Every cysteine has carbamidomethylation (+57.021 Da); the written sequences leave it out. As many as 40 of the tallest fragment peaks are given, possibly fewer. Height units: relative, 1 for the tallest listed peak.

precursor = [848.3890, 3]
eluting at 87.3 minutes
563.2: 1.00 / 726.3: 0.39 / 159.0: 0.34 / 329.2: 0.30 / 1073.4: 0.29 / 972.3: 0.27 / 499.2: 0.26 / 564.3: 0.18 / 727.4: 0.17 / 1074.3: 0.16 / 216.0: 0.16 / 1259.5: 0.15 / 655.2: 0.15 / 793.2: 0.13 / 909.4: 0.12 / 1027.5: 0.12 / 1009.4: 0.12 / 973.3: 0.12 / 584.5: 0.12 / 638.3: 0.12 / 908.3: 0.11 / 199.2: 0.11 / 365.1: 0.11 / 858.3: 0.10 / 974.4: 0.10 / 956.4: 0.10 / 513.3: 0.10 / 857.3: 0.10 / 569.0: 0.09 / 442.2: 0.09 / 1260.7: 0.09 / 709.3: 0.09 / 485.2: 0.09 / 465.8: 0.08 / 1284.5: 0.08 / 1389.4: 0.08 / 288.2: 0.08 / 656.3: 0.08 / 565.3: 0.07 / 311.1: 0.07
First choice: TNLLAAAAGENEEWTDMYPTM[+15.9949]AK
Probability correct: 99%
Close rivals: n/a
PTMs: oxidation on M21
Formula: C109H167N27O39S2
Source protein: Rubredoxin (HMPREF0389_01209, D6GSX2)
Residues: 78-100
Precursor neutral mass: 2542.145 Da
Order not fixed by the main ion series: T1-N2, A8-E13, P19-T20, M21-K23
Peak identities: 159.0: imm(W), 216.0: b2, 311.1: b3-H2O, 329.2: b3, 365.1: y3, 442.2: b4, 513.3: b5, 563.2: y5, 564.3: y5 M+1, 638.3: b7-NH3, 655.2: b7, 656.3: b7 M+1, 709.3: b8-NH3 or y6-NH3, 726.3: y6, 727.4: y6 M+1, 857.3: y7, 909.4: y15++ or b17++, 972.3: y8, 973.3: y8 M+1, 1073.4: y9, 1074.3: y9 M+1, 1259.5: y10, 1260.7: y10 M+1, 1284.5: b13

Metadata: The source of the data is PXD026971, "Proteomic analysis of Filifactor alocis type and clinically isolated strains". Sample source (organism): Filifactor alocis. Recorded for this sample: material: cells; medium: fastidious anaerobe agar; time: 3 days; extract: tryptic digest (PreOmics iST). The peptides come from proteins digested with trypsin. How were the spectra acquired? On Orbitrap Fusion, using HCD. The fragment scans are low resolution (about ±0.5 m/z).